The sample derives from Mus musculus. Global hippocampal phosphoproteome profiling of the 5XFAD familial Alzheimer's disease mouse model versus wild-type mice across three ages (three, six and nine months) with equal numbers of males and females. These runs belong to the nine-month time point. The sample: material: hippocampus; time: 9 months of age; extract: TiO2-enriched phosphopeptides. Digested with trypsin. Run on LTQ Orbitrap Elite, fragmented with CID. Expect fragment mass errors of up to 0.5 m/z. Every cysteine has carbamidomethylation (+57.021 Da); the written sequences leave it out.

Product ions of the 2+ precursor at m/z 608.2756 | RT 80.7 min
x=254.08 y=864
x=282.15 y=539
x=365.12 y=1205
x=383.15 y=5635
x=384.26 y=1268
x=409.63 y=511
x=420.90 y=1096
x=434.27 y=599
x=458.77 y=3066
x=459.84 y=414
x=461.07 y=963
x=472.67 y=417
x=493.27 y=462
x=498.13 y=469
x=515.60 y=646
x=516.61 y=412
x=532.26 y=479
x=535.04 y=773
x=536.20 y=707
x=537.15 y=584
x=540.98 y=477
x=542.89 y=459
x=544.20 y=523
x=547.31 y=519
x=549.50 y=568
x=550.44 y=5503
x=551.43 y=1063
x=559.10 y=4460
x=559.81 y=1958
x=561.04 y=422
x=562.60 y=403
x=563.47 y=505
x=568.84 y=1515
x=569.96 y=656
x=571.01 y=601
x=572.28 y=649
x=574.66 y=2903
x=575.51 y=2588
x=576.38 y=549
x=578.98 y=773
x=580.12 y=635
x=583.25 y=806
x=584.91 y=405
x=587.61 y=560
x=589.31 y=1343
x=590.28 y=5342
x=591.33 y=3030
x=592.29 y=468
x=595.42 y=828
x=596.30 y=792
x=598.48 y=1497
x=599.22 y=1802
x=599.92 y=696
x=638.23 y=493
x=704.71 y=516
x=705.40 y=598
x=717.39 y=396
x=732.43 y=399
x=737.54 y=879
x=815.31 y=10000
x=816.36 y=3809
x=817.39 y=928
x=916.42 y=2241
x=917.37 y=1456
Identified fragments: 282.15 is b3-H2O | 383.15 is b4-H2O | 384.26 is b4-H2O 13C | 434.27 is y4-H3PO4 | 458.77 is y7^2 | 461.07 is y3 | 498.13 is b5 | 532.26 is y4 | 559.10 is prec-H3PO4^2 | 599.22 is prec-H2O^2 | 717.39 is y6-H3PO4 | 815.31 is y6 | 816.36 is y6 13C | 916.42 is y7 | 917.37 is y7 13C
Candidate peptides:
#1 EGITPWAS(ph)FK, probability 0.99
Precursor error: -0.5 ppm | Explained intensity: 42% | Cleavages seen: 5 of 9 | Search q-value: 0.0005 | From protein: A-kinase anchor protein 12 (Akap12, Q9WTQ5) | Position in protein: 591-600 | Protein's organism: Mus musculus | Neutral mass: 1214.537 Da